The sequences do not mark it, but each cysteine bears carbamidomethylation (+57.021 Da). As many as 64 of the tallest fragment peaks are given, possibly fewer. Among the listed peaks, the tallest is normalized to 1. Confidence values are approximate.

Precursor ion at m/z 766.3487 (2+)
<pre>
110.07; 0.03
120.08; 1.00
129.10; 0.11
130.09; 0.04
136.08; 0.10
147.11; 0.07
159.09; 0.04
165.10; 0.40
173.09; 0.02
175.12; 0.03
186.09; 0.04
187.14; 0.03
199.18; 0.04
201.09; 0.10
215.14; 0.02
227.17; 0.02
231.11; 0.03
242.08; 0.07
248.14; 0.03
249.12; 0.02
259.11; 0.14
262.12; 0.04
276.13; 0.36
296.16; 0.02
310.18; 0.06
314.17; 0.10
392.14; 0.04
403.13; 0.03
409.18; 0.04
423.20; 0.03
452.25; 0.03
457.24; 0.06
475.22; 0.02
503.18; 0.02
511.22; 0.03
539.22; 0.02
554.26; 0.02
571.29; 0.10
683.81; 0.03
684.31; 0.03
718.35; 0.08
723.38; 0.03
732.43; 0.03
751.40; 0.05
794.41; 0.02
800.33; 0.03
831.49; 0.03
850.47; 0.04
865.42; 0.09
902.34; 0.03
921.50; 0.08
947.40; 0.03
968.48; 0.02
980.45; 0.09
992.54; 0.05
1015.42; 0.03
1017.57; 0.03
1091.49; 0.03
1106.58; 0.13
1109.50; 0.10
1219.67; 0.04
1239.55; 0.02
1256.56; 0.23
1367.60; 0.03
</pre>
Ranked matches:
1) FQFEDFFNFYK | 0.99
Mods: none | Chemical formula: C78H94N14O19 | Theoretical neutral mass: 1530.6820 Da | Mass error: +0.6 ppm | Bond coverage: 9 of 10 | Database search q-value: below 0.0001 | Observed mass: 1530.683 Da
Peak assignments:
| m/z | ion |
|---|---|
| 147.11 | y(1) +K |
| 310.18 | y(2) +Y |
| 457.24 | y(3) +F |
| 571.29 | y(4) +N |
| 718.35 | y(5) +F |
| 865.42 | y(6) +F |
| 980.45 | y(7) +D |
| 1109.50 | y(8) +E |
| 1256.56 | y(9) +F |
| 276.13 | b(2) +FQ |
| 423.20 | b(3) +F |
| 129.10 | y(1)-H2O |
| 130.09 | y(1)-NH3 |
| 554.26 | y(4)-NH3 |
| 1367.60 | y(10)-NH3 |
| 683.81 | y(10)-H2O²⁺ |
| 684.31 | y(10)-NH3²⁺ |
| 259.11 | b(2)-NH3 |
| 248.14 | a(2) |
| 262.12 | internal-FN |
| 392.14 | internal-FED |
| 409.18 | internal-FFN |
| 539.22 | internal-FEDF |
| 120.08 | immonium F |
| 136.08 | immonium Y |
Probable co-eluting peptide: EALINAAVDALSAFK, 2+, precursor 766.92. Ions: b(2) 201.09, b(3) 314.17, y(4) 452.25, y(8) 850.47, y(9) 921.50, y(10) 992.54, y(11) 1106.58, y(12) 1219.67

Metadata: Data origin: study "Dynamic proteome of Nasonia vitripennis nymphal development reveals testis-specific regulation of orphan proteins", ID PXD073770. The sample originates from Nasonia vitripennis. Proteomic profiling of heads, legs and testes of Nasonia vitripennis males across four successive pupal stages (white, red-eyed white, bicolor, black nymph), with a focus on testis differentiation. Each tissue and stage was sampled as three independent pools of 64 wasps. Protease: trypsin. Instrument used: Q Exactive HF.